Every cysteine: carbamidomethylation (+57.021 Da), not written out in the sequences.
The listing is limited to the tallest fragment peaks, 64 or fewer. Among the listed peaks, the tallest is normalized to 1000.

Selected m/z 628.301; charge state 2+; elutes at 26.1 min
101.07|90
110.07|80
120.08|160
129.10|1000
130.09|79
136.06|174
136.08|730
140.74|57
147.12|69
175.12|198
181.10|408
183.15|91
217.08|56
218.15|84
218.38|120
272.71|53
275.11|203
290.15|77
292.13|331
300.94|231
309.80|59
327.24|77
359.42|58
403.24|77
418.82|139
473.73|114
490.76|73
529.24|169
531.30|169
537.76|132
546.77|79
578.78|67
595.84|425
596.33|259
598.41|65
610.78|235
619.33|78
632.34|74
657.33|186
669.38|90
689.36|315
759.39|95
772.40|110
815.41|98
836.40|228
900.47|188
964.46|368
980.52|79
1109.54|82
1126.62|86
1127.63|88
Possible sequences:
1. YQQM(ox)GTQIDR: 99%
Share of listed intensity explained: 39%
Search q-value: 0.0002
Neutral mass: 1254.587 Da
Stretches of unproven order: none
Peak annotations:
101.07|90 imm Q
110.07|80 ?
120.08|160 ?
129.10|1000 ?
130.09|79 ?
136.06|174 ?
136.08|730 imm Y
140.74|57 ?
147.12|69 ?
175.12|198 y1
181.10|408 ?
183.15|91 ?
217.08|56 ?
218.15|84 ?
218.38|120 ?
272.71|53 ?
275.11|203 b2-NH3
290.15|77 y2
292.13|331 b2
300.94|231 ?
309.80|59 ?
327.24|77 ?
359.42|58 ?
403.24|77 y3
418.82|139 ?
473.73|114 y8-H2O++
490.76|73 ?
529.24|169 ?
531.30|169 y4
537.76|132 y9-H2O++
546.77|79 y9++
578.78|67 ?
595.84|425 ?
596.33|259 ?
598.41|65 ?
610.78|235 ?
619.33|78 ?
632.34|74 y5
657.33|186 ?
669.38|90 ?
689.36|315 y6
759.39|95 ?
772.40|110 ?
815.41|98 ?
836.40|228 y7
900.47|188 y8-CH4SO
964.46|368 y8
980.52|79 ?
1109.54|82 ?
1126.62|86 ?
1127.63|88 ?

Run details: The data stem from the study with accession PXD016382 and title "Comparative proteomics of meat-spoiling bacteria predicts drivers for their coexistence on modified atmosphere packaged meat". Experimental condition: material: bacterial cells; medium: meat simulation medium; time: exponential growth phase. Enzyme used for proteolysis: trypsin. Acquisition details: instrument Q Exactive HF-X, fragmentation HCD.